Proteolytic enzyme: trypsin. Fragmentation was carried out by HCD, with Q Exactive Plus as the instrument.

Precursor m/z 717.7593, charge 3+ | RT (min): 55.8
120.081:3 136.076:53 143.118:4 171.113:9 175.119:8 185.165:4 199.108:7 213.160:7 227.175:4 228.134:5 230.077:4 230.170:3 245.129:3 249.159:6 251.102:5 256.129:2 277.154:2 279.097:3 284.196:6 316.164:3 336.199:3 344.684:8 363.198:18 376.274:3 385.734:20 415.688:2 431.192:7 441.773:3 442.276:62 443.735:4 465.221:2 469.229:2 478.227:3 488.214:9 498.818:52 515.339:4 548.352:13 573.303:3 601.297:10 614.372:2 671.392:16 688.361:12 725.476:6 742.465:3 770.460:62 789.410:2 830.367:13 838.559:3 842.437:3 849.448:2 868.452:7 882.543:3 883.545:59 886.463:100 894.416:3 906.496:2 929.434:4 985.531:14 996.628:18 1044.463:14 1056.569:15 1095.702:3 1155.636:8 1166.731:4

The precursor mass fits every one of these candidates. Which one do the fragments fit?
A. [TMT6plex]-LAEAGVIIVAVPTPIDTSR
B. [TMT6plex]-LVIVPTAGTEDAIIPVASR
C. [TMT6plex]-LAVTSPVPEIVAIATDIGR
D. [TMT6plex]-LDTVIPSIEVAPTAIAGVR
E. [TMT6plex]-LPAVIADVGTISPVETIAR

Answer: A
b and y ions with a match: 18 for A, 1 for B, 1 for C, 2 for D and 1 for E.

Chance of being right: 99%
Fragment assignments:
ion	m/z
VA-CO internal	143.118
VA internal	171.113
y1	175.119
VI-CO internal	185.165
PT internal	199.108
VI internal	213.160
II internal	227.175
AGV internal	228.134
whole tag	230.170
IVA internal	284.196
y6++	344.684
y3	363.198
y8++	443.735
y4	478.227
a3	515.339
y5-H2O	573.303
b4	614.372
b5	671.392
y6	688.361
a6	742.465
b6	770.460
y7	789.410
y8-H2O	868.452
b7	883.545
y8	886.463
y9	985.531
b8	996.628
y10	1056.569
b9	1095.702
y11	1155.636
b10	1166.731